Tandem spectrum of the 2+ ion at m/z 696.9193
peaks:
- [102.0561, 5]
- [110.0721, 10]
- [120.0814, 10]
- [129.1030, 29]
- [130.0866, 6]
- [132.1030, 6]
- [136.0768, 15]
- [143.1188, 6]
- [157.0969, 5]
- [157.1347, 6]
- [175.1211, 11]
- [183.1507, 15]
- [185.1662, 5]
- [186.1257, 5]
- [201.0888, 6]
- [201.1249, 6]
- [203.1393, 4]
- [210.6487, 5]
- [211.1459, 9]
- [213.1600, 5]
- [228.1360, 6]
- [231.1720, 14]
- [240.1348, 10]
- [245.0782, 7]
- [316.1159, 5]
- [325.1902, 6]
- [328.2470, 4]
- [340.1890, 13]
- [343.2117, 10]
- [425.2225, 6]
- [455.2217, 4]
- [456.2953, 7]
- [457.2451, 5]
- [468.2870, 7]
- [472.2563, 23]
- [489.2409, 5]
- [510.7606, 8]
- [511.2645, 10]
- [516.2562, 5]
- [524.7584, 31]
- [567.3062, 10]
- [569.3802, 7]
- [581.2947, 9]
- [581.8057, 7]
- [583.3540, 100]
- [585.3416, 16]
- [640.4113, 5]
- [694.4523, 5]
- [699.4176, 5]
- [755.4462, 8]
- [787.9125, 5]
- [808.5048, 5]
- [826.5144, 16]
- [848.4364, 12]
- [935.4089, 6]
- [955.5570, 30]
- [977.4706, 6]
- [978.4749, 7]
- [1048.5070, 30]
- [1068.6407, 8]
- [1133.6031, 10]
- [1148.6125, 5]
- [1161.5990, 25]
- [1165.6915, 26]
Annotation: {"102.06": "imm(E)", "175.12": "y1", "228.14": "b3", "325.19": "b4", "340.19": "internal PIE", "455.22": "y4-NH3", "468.29": "internal PIEK", "472.26": "y4", "567.31": "b6", "583.35": "y10^2", "585.34": "y5", "694.45": "internal PIEKLI", "808.50": "b8", "826.51": "y7", "955.56": "y8", "1068.64": "y9", "1165.69": "y10"}
Putative peptide: GGIPIEKLIPAER
Posterior probability: 99%
Formula: C63H109N17O18 | Calculated mass: 1391.8136 Da | Bonds covered: 7 of 12 | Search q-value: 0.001

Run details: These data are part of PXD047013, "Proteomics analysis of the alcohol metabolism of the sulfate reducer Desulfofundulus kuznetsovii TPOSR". Taxon: Desulfofundulus sp. TPOSR. Recorded for this sample: strain: TPOSR (DSM 110707); genome: GCF_011393055.1; material: cells; treatment: methanol (20 mM) as electron donor; time: mid-exponential phase. Proteins were proteolysed with trypsin. For these measurements the instrument was Orbitrap Exploris 480 and fragmentation was done by HCD.